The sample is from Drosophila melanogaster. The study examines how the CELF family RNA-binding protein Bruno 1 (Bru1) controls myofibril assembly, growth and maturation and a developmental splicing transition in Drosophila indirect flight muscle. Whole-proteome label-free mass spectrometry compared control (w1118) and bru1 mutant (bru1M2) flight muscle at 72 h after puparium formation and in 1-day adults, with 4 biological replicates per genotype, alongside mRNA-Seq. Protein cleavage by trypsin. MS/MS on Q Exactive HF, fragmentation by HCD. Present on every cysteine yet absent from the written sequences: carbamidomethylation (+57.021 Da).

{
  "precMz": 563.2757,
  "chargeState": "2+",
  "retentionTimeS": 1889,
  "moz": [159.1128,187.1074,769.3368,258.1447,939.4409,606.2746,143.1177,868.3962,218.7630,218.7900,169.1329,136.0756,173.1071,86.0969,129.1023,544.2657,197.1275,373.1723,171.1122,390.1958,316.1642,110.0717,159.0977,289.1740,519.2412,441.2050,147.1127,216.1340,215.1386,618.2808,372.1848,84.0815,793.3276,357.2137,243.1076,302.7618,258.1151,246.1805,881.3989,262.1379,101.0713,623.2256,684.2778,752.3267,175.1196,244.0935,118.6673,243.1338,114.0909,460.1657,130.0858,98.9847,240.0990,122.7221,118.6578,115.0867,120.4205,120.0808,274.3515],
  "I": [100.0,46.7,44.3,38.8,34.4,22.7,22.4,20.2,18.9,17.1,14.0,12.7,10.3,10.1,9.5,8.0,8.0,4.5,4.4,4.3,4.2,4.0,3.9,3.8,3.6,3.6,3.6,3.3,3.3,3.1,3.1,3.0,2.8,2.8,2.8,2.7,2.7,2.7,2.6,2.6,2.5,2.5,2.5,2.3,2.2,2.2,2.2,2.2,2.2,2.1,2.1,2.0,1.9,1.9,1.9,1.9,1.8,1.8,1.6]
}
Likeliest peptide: SVAVYSEQDK, very high
Formula: C48H76N12O19
Calculated monoisotopic mass: 1124.5350 Da
Precursor error: +1.7 ppm
Intensity explained: 71%
Backbone bonds with an ion: 8 of 9
Taxon: Drosophila melanogaster
Measured neutral mass: 1124.537 Da
What each peak is: y1 147.11, y2 262.14, y3 390.20, y4 519.24, y5 606.27, y6 769.34, y7 868.40, y8 939.44, b2 187.11, b3 258.14, b4 357.21, y1-H2O 129.10, y1-NH3 130.09, y3-H2O 372.18, y3-NH3 373.17, a2 159.11, internal-VA-CO 143.12, internal-VA 171.11, internal-QD 244.09, internal-SEQD 460.17, imm(K-NH3) 84.08, imm(Q) 101.07, imm(Y) 136.08